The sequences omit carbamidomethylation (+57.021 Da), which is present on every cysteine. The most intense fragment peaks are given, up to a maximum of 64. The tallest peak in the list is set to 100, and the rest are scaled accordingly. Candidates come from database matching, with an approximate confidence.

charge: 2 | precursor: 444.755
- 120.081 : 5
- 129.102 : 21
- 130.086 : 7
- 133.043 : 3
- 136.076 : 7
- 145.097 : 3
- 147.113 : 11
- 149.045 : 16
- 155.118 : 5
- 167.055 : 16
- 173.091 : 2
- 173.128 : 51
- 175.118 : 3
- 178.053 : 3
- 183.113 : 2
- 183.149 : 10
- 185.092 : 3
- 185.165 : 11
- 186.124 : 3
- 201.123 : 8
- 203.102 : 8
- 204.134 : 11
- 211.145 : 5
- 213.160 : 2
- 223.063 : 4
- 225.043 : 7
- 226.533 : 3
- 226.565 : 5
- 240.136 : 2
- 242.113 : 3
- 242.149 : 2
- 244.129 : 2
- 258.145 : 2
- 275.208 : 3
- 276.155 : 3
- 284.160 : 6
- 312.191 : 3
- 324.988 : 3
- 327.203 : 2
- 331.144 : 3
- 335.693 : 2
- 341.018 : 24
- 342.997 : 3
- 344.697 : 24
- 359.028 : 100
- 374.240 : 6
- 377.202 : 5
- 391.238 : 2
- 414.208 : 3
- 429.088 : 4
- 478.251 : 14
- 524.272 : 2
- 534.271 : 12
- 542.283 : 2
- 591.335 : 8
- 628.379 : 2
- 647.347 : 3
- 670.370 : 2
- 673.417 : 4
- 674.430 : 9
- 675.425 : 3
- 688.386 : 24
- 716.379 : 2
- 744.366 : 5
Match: SLPLTTEK (confidence 99%)
Elemental formula: C39H69N9O14
Intensity explained: 35%
Bonds covered: 6 of 7
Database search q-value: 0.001
Protein: Carbohydrate ABC transporter substrate-binding protein, CUT1 family (Ferpe_0815, H9UBN8)
Residues: 328-335
Organism: Fervidobacterium pennivorans
Neutral mass: 887.495 Da
Specificity: one end was not made by the enzyme
Residues the ladder does not order: S1-L2
Marked peaks:
147.113,y1
276.155,y2
377.202,y3
478.251,y4
591.335,y5
688.386,y6
344.697,y6^2+
201.123,b2
129.102,y1-H2O
130.086,y1-NH3
258.145,y2-H2O
335.693,y6-H2O^2+
183.113,b2-H2O
173.128,a2
312.191,PLT internal
542.283,PLTTE internal

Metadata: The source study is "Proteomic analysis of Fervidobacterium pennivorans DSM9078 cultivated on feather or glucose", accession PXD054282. The sample was prepared from Fervidobacterium pennivorans DSM 9078. Proteins were digested with trypsin. Run on Orbitrap Exploris 480.